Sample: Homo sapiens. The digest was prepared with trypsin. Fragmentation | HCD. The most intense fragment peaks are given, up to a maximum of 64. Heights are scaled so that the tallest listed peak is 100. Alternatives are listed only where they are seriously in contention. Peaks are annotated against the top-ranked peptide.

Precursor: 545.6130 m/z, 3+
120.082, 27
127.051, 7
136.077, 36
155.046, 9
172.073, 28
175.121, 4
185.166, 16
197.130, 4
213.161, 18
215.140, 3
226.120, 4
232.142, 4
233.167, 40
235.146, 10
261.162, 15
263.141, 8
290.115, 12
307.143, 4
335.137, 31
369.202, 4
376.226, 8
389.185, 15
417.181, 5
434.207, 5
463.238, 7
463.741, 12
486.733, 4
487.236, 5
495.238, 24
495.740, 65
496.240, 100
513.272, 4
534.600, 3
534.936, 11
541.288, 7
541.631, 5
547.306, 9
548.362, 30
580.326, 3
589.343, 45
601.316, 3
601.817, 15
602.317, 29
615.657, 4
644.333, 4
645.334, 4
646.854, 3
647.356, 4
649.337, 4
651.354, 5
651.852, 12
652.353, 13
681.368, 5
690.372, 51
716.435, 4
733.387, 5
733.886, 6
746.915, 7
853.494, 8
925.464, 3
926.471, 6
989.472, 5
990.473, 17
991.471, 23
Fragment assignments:
120.08 imm F
136.08 imm Y
155.05 b(2)-NH3
172.07 b(2)
175.12 y(1)
232.14 y(2)
307.14 a(3)
335.14 b(3)
369.20 y(3)
376.23 YVL internal
417.18 b(4)-NH3
434.21 b(4)
463.24 y(8)-CH4SO++
495.24 y(8)++
601.32 y(10)++
644.33 y(5)
989.47 y(8)
Suggested sequence: GNYVLVPTM(+15.99)FQHGR (prob. 0.99)
Mods: oxidation on M9 | Molecular formula: C73H111N21O20S | Calculated monoisotopic mass: 1633.8035 Da | Precursor error: +8.4 ppm | Matched intensity: 23% | Bond coverage: 8 of 13 | Protein: Calpain-6 (CAPN6, Q9Y6Q1) | Location: 465-478 | Order not shown by the fragments: G1-N2, L5-V6, P7-M9, F10-Q11